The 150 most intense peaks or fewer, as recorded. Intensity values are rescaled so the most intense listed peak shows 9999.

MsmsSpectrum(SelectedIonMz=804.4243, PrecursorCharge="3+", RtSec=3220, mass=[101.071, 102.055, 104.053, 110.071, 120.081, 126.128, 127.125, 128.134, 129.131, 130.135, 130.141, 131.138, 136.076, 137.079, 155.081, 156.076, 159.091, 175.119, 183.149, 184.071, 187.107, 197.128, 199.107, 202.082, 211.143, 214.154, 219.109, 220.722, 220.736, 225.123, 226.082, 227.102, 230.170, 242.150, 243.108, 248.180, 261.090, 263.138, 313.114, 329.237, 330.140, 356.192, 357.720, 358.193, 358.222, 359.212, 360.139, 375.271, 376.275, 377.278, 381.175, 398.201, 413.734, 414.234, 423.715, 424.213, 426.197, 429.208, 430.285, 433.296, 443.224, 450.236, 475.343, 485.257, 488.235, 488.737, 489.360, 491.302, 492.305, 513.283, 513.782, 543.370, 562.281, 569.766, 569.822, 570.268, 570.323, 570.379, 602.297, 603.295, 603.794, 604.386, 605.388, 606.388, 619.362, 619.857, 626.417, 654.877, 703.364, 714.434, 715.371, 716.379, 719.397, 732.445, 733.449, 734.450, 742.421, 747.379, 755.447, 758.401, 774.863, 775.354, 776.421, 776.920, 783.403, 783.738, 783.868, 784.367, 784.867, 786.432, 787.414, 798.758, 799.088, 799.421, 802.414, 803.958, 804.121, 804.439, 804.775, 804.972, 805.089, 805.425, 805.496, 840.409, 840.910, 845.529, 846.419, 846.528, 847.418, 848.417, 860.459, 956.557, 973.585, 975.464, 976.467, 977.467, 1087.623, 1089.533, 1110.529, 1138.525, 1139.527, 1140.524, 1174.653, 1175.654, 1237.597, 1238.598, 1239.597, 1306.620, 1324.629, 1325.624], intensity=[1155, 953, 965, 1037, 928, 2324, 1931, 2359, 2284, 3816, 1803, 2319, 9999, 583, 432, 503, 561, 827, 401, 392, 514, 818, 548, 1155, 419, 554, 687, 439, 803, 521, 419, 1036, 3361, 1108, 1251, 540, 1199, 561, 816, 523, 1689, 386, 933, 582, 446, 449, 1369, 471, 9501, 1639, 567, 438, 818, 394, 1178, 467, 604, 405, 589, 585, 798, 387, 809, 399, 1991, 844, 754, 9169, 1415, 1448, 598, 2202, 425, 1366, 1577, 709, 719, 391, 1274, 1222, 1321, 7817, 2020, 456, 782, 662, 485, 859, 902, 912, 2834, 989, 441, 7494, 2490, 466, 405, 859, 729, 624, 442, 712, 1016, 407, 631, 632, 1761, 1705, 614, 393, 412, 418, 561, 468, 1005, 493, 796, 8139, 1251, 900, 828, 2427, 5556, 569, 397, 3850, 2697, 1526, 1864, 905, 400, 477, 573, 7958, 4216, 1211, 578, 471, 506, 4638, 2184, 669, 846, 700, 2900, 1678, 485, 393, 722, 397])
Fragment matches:
mz,ion
376.275,y(1)
491.302,y(2)
604.386,y(3)
732.445,y(4)
845.529,y(5)
973.585,y(6)
1087.623,y(7)
1174.653,y(8)
359.212,b(1)
602.297,b(3)
846.419,b(5)
975.464,b(6)
1138.525,b(7)
1237.597,b(8)
1324.629,b(9)
714.434,y(4)-18
357.720,y(4)-18^2
956.557,y(6)-17
1306.620,b(9)-18
1110.529,a(7)
184.071,internal-SN-18
187.107,internal-VS
202.082,internal-SN
214.154,internal-QL-28
242.150,internal-QL
243.108,internal-NQ
261.090,internal-ME
263.138,internal-YV
330.140,internal-SNQ
356.192,internal-NQL
429.208,internal-VSNQ
443.224,internal-SNQL
101.071,imm. Q
102.055,imm. E
104.053,imm. M
136.076,imm. Y
230.170,tag ion
126.128,reporter ion
127.125,reporter ion
128.134,reporter ion
129.131,reporter ion
130.135,reporter ion
130.141,reporter ion
131.138,reporter ion
137.079,imm. Y 13C
358.222,y(4)-18^2 13C
377.278,y(1) 13C
492.305,y(2) 13C
605.388,y(3) 13C
606.388,y(3) 13C2
733.449,y(4) 13C
734.450,y(4) 13C2
846.528,y(5) 13C
847.418,b(5) 13C
848.417,b(5) 13C2
976.467,b(6) 13C
977.467,b(6) 13C2
1139.527,b(7) 13C
1140.524,b(7) 13C2
1175.654,y(8) 13C
1238.598,b(8) 13C
1239.597,b(8) 13C2
1325.624,b(9) 13C
Top candidate: (tmt)-ENELMEYVSNQLQIDK(tmt)
Estimated probability: 0.99
PTMs: a TMT 6/10/11-plex tag on the N-terminus and a TMT 6/10/11-plex tag on K16; Molecular formula: C99[13C]8H173N23[15N]2O35S; Monoisotopic mass: 2410.2456 Da; Bonds covered: 13 of 15; From protein: General secretion pathway protein GspE (DQK91_01705, A0A6P1ZLK9); Residues: 44-59; Stretches of unproven order: N2-E3, L4-M5

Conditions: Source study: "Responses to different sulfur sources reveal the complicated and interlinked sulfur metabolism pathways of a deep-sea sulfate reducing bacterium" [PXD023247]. Taxon: Oceanidesulfovibrio marinus. Sample details: run type: fraction series; strain: CS1; material: cells. The protease used was trypsin. Spectra were recorded on Q Exactive Plus using HCD fragmentation.